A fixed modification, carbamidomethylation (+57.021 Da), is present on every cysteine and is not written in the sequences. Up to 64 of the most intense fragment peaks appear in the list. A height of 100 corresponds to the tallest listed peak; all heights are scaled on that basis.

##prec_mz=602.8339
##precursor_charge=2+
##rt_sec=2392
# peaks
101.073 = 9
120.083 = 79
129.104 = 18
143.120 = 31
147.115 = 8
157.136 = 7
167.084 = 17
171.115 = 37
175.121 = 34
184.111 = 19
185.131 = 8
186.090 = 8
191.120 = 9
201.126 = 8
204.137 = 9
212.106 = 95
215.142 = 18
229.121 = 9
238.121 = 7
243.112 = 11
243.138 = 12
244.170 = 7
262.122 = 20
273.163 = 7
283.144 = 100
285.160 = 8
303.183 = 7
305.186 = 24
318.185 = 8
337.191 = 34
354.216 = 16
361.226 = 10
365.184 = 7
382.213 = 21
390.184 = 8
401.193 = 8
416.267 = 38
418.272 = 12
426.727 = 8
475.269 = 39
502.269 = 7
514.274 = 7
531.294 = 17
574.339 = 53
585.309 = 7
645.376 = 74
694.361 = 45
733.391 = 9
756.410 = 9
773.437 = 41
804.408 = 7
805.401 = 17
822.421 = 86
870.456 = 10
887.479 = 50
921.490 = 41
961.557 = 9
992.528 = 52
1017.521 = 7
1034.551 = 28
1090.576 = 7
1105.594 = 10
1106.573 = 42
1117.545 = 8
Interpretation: VAFNQAVNSVR - 0.99
Modifications: none
Molecular formula: C52H85N17O16
Monoisotopic mass: 1203.6360 Da
Share of listed intensity explained: 37%
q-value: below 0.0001
Species: Carnobacterium divergens
Peaks accounted for: 120.083 is immonium F | 645.376 is y6 | 574.339 is y5 | 887.479 is y8 | 773.437 is y7 | 475.269 is y4 | 171.115 is b2 | 175.121 is y1 | 143.120 is a2 | 1034.551 is y9 | 870.456 is y8-NH3 | 361.226 is y3 | 1105.594 is y10 | 101.073 is immonium Q | 756.410 is y7-NH3 | 318.185 is b3 | 390.184 is internal-FNQ | 285.160 is internal-AVN | 1017.521 is y9-NH3

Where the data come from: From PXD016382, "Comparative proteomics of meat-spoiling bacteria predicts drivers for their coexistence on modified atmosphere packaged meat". The sample: material: bacterial cells; medium: meat simulation medium; time: exponential growth phase. Proteins were digested with trypsin. Fragmentation: HCD; instrument: Q Exactive HF-X.